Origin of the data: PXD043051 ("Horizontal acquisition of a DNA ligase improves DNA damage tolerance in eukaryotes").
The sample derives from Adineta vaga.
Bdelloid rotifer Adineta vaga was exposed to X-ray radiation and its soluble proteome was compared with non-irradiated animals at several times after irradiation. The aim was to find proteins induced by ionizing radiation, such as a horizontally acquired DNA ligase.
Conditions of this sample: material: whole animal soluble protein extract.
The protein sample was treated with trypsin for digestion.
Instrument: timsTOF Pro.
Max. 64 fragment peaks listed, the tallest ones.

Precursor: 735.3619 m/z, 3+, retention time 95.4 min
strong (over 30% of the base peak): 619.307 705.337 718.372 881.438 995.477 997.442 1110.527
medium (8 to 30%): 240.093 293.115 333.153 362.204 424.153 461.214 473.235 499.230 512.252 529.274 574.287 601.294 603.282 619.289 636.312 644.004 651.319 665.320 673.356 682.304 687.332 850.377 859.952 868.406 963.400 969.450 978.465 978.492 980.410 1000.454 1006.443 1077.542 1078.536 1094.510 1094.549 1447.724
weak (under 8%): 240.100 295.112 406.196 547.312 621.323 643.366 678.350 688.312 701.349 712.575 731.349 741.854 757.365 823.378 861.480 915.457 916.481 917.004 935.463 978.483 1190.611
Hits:
* FGQQLMYELVNYVEQQSK (prob. 0.99)
Modifications: none
Matched intensity: 66%
Stretches of unproven order: F1-Q3, L5-M6, E14-Q15, Q16-K18
What each peak is:
- internal-YE, 293.115
- internal-MY, 295.112
- b3, 333.153
- y3, 362.204
- internal-YEL, 406.196
- internal-MYE, 424.153
- b4, 461.214
- y4-NH3, 473.235
- y5-H2O, 601.294
- y5, 619.307
- b6-H2O, 687.332
- b6-NH3, 688.312
- y6-NH3, 701.349
- b6, 705.337
- y6, 718.372
- y12-NH3++, 741.854
- b7-H2O, 850.377
- b7, 868.406
- y7, 881.438
- a8, 969.450
- y8-NH3, 978.465
- b8-NH3, 980.410
- y8, 995.477
- b8, 997.442
- y9, 1094.549
- b9, 1110.527
- y10-NH3, 1190.611